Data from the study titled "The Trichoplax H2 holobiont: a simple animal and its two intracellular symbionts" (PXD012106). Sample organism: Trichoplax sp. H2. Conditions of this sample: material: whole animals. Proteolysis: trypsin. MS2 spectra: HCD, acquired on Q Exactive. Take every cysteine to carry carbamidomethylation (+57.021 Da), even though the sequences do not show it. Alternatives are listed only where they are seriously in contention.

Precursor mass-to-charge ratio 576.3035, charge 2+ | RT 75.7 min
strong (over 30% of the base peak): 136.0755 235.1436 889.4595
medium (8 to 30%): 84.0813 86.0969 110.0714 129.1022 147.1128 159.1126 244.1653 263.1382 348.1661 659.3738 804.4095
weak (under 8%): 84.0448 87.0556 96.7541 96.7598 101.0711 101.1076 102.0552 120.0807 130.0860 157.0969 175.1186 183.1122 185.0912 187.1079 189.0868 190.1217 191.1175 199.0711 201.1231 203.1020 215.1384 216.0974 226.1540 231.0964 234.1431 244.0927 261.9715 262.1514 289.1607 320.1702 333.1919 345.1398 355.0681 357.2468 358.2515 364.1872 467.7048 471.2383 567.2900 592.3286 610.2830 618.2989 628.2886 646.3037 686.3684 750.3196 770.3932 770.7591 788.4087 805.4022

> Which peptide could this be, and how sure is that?
YVTENSTLPK
Reliability: 0.99
Alternatives: none

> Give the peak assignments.
84.0448 is immonium E-H2O | 84.0813 is immonium K-NH3 | 86.0969 is immonium L/I | 87.0556 is immonium N | 101.1076 is immonium K | 102.0552 is immonium E | 129.1022 is y1-H2O | 130.0860 is y1-NH3 | 136.0755 is immonium Y | 147.1128 is y1 | 183.1122 is VT-H2O internal | 189.0868 is ST internal | 201.1231 is VT internal | 203.1020 is TE-CO internal | 215.1384 is TL internal | 216.0974 is EN-CO internal | 226.1540 is y2-H2O | 231.0964 is TE internal | 235.1436 is a2 | 244.0927 is EN internal | 244.1653 is y2 | 263.1382 is b2 | 345.1398 is TEN internal | 357.2468 is y3 | 364.1872 is b3 | 567.2900 is p-H2O^2+ | 659.3738 is y6 | 770.3932 is y7-H2O | 788.4087 is y7 | 889.4595 is y8

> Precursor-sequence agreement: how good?
The calculated m/z comes out at 576.3008, for an error of +4.7 ppm.